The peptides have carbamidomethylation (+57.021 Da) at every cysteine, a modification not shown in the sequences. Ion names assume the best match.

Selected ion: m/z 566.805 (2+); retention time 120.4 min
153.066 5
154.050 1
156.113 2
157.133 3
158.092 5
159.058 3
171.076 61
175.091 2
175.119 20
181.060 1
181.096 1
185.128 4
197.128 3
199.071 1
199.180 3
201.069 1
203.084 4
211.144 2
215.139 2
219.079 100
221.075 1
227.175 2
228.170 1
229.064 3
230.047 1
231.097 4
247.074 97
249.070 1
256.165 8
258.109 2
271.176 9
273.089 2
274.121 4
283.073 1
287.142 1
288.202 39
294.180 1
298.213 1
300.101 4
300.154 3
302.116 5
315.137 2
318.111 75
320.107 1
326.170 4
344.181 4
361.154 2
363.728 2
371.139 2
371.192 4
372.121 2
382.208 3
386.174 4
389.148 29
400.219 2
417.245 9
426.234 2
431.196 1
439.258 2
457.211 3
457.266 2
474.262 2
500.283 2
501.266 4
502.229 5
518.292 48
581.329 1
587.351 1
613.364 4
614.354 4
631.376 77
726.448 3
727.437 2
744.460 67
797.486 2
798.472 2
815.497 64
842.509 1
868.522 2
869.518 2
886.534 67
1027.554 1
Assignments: 157.13 (internal AL-CO), 158.09 (y1-NH3), 175.09 (internal MA-CO), 175.12 (y1), 185.13 (internal AL), 197.13 (internal LT-H2O), 199.18 (internal LL-CO), 203.08 (internal MA), 215.14 (internal LT), 219.08 (a2), 227.18 (internal LL), 229.06 (b2-H2O), 231.10 (internal TE), 247.07 (b2), 256.17 (internal AAL), 271.18 (y2-NH3), 274.12 (internal MAA), 288.20 (y2), 298.21 (internal ALL), 300.10 (b3-H2O), 318.11 (b3), 326.17 (internal LTE-H2O), 344.18 (internal LTE), 361.15 (a4), 363.73 (y6-H2O 2+), 371.14 (b4-H2O), 389.15 (b4), 400.22 (y3-NH3), 417.25 (y3), 457.27 (internal LLTE), 500.28 (y4-H2O), 501.27 (y4-NH3), 502.23 (b5), 518.29 (y4), 613.36 (y5-H2O), 614.35 (y5-NH3), 631.38 (y5), 726.45 (y6-H2O), 727.44 (y6-NH3), 744.46 (y6), 797.49 (y7-H2O), 798.47 (y7-NH3), 815.50 (y7), 868.52 (y8-H2O), 886.53 (y8)
ID: DMAALLTELR 99%
Molecular formula: C48H85N13O16S; Theoretical neutral mass: 1131.5958 Da; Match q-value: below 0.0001; Residues whose order the peaks leave open: D1-M2

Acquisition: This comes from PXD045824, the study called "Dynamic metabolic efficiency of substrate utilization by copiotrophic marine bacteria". Species in the dataset: Alteromonas macleodii and Ruegeria pomeroyi DSS-3. Conditions of this sample: strain: DSS-3; material: cells; medium: acetate. Proteolysis: trypsin. Spectra were acquired on Orbitrap Fusion.